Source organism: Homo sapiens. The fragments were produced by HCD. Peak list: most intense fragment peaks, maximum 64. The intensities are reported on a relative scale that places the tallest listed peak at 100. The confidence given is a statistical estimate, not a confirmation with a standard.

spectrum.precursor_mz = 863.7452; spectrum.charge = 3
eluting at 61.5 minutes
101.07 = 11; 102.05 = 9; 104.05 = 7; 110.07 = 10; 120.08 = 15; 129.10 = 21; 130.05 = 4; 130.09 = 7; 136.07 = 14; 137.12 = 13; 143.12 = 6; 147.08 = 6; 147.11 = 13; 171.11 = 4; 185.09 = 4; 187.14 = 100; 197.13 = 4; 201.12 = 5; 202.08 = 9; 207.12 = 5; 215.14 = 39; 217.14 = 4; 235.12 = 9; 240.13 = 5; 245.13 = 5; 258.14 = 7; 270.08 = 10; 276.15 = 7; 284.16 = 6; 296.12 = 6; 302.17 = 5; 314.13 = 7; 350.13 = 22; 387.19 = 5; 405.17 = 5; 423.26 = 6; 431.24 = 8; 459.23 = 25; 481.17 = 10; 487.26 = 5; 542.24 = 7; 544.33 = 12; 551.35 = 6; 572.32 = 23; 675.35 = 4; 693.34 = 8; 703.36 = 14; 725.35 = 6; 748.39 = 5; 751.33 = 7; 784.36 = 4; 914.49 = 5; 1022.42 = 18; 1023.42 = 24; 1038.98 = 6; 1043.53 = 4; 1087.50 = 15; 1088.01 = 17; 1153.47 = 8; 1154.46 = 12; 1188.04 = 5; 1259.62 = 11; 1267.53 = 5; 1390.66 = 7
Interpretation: TLSNPSELDELMSEEAYEKYIK (confident, 99%)
Modifications: none
Chemical formula: C113H177N25O42S
Error: -2.5 ppm
Matched intensity: 44%
Source protein: Glycine cleavage system H protein, mitochondrial (GCSH, P23434)
Precursor neutral mass: 2588.214 Da
Order not fixed by the main ion series: T1-L2, S6-L11, S13-E14, A16-E18, Y20-I21
Labelled peaks: 102.05 (imm. E), 104.05 (imm. M), 129.10 (y1-H2O), 130.09 (y1-NH3), 136.07 (imm. Y), 147.11 (y1), 187.14 (a2), 197.13 (b2-H2O), 215.14 (b2), 284.16 (b3-H2O), 296.12 (int PSE-H2O), 302.17 (b3), 314.13 (int PSE), 423.26 (y3), 542.24 (int PSELD), 551.35 (y4), 914.49 (y7), 1038.98 (y17++), 1043.53 (y8), 1087.50 (y18++), 1188.04 (y20++), 1259.62 (y10), 1390.66 (y11)